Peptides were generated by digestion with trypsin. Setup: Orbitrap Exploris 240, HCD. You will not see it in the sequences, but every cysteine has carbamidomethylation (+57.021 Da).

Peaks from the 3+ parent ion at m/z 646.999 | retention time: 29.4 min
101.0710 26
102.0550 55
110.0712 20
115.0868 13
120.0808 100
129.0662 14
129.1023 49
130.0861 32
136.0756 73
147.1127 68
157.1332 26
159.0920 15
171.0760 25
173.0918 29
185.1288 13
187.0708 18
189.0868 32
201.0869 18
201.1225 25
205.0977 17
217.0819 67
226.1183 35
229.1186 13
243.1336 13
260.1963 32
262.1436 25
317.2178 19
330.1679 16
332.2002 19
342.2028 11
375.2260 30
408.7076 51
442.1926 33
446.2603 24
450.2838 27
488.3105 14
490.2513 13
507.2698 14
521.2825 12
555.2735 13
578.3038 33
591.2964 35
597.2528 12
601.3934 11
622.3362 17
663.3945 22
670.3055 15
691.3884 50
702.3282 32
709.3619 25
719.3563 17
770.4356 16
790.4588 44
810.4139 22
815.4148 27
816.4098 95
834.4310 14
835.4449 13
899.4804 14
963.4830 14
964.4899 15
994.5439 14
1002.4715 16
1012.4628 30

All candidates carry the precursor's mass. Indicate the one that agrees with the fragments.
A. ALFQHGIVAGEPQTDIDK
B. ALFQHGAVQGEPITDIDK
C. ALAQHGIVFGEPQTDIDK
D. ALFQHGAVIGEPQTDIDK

Best fit: C

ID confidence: very high, 99%
Identified fragments:
m/z 147.11: y1
m/z 375.23: y3
m/z 490.25: y4
m/z 591.30: y5
m/z 719.36: y6
m/z 816.41: y7
m/z 408.71: y7 2+
m/z 1002.47: y9
m/z 185.13: b2
m/z 521.28: b5
m/z 578.30: b6
m/z 691.39: b7
m/z 790.46: b8
m/z 994.54: b10
m/z 129.10: y1-H2O
m/z 130.09: y1-NH3
m/z 702.33: y6-NH3
m/z 157.13: a2
m/z 663.39: a7
m/z 187.07: internal-GE
m/z 189.09: internal-TD-CO
m/z 201.12: internal-DI-CO
m/z 205.10: internal-FG
m/z 217.08: internal-TD
m/z 226.12: internal-PQ
m/z 229.12: internal-DI
m/z 330.17: internal-TDI
m/z 442.19: internal-PQTD
m/z 555.27: internal-PQTDI
m/z 670.31: internal-PQTDID
m/z 101.07: imm(Q)
m/z 102.06: imm(E)
m/z 110.07: imm(H)
m/z 120.08: imm(F)